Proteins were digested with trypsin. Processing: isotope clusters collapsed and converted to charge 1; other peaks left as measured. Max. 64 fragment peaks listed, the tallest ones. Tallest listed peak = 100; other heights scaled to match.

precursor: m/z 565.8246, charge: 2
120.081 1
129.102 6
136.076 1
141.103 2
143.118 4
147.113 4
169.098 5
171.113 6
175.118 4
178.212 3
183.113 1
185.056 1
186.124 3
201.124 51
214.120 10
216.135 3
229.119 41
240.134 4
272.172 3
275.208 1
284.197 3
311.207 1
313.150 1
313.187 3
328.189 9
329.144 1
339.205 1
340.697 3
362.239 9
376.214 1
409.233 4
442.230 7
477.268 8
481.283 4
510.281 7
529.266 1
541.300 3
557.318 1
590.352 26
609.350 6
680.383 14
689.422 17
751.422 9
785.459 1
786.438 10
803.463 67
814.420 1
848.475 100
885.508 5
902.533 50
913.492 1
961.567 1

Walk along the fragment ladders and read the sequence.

Given a precursor m/z of 565.8246 and a charge of 2+, the neutral mass equals 1129.635 Da.

Series: y; read from: C-terminus; start: water plus a proton (19.018):
y1 147.113: +128.095 = K
y2 275.208: +128.095 = K
y3 362.239: +87.031 = S
y4 477.268: +115.029 = D
y5 590.352: +113.084 = L/I
y6 689.422: +99.070 = V
y7 803.463: +114.041 = N
y8 902.533: +99.070 = V
Interval from the last y ion to the full peptide (MH+): 228.11 = perhaps D + L/I, or E + V, or M + P (order unknown)

b series, N-terminal end first, starting from the mass of a proton (1.007):
b2 229.119: +228.112 = perhaps D + L/I, or E + V, or M + P (order unknown)
b3 328.189: +99.070 = V
b4 442.230: +114.041 = N
b5 541.300: +99.070 = V

So far the sequence reads <gap 228.112>VNVLDSKK, with masses in place of the unread parts. L stands for leucine or isoleucine, which have the same mass.

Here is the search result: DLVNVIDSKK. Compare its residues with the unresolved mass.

- DL: calculated 228.111, observed 228.112
Its calculated mass is 1129.634 Da, and the precursor gives 1129.635.

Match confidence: 99%
Identified fragments:
129.102,y1-H2O
147.113,y1
186.124,int VN-CO
201.124,a2
214.120,int VN
216.135,int SK
229.119,b2
275.208,y2
313.187,int VNV
328.189,b3
362.239,y3
442.230,b4
477.268,y4
541.300,b5
590.352,y5
689.422,y6
785.459,y7-H2O
786.438,y7-NH3
803.463,y7
885.508,y8-NH3
902.533,y8